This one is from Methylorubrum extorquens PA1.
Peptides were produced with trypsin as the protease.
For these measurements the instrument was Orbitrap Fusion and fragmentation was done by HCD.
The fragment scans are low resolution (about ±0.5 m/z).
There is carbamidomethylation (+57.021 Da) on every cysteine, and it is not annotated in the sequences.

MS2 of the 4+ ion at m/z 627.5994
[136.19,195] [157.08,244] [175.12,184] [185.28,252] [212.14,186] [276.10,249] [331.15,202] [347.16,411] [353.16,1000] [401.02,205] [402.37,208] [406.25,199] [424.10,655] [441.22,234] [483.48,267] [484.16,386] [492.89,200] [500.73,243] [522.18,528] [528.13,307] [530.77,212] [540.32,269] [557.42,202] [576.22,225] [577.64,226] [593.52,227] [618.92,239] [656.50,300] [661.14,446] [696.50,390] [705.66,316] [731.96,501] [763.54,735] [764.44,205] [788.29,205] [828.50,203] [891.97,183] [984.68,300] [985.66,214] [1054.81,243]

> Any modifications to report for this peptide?
No, none to report.

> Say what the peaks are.
* 175.12 = y1
* 593.52 = y5
* 763.54 = y7
* 1054.81 = y9
* 528.13 = y9²⁺
* 577.64 = y10²⁺
* 656.50 = y12²⁺
* 185.28 = b2
* 984.68 = b10
* 492.89 = b10²⁺
* 136.19 = immonium Y
* 764.44 = y7 13C
* 985.66 = b10 13C

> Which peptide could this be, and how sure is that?
LAAGDRDIATIVGTVYQGLAPHLR
Confidence: 0.99

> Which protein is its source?
Beta-lactamase domain protein (Mchl_3127, B7KS80), residues 252 to 275.